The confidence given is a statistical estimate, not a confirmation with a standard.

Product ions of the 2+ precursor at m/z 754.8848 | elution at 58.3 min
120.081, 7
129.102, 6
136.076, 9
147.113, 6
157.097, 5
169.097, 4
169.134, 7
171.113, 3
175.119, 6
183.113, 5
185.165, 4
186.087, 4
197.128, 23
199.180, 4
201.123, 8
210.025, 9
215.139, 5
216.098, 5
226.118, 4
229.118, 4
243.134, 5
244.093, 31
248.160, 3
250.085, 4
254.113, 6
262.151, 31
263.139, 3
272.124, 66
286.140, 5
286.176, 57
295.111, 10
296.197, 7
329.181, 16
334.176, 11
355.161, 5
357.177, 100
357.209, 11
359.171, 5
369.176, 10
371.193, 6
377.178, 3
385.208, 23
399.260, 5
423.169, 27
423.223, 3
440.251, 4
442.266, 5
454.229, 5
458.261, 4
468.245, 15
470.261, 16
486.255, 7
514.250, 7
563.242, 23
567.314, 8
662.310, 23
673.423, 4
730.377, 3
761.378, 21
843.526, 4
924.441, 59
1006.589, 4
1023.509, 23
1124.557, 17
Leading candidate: VGDLTVYVVGEDSR [99%]
PTMs: none | Molecular formula: C65H105N17O24 | Monoisotopic mass: 1507.7518 Da | Precursor error: +2.1 ppm | Cleavages seen: 11 of 13 | Protein: Uncharacterized protein (PLOB_00025053, A0ABN8MTB0) | Organism: Porites lobata | Precursor neutral mass: 1507.755 Da | Order not fixed by the main ion series: V1-G2, G10-E11
Labelled peaks:
129.102 a2
136.076 imm(Y)
157.097 b2
175.119 y1
183.113 int. TV-H2O
197.128 int. LT-H2O
201.123 int. TV
215.139 int. LT
229.118 int. DL
254.113 b3-H2O
262.151 y2
263.139 int. VY
272.124 b3
286.140 int. GDL
359.171 y3-H2O
377.178 y3
385.208 b4
458.261 a5
468.245 b5-H2O
486.255 b5
563.242 y5
567.314 b6-H2O
662.310 y6
730.377 b7-H2O
761.378 y7
924.441 y8
1023.509 y9
1124.557 y10

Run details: The sample material stems from Porites lobata. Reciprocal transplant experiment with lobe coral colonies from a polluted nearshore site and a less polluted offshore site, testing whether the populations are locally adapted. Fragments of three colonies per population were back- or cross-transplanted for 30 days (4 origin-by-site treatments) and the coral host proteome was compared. Experimental condition: material: coral fragment; extract: host S9 post-mitochondrial protein fraction, tryptic digest. Protease for the digest: trypsin. How were the spectra acquired? On Q Exactive, using HCD.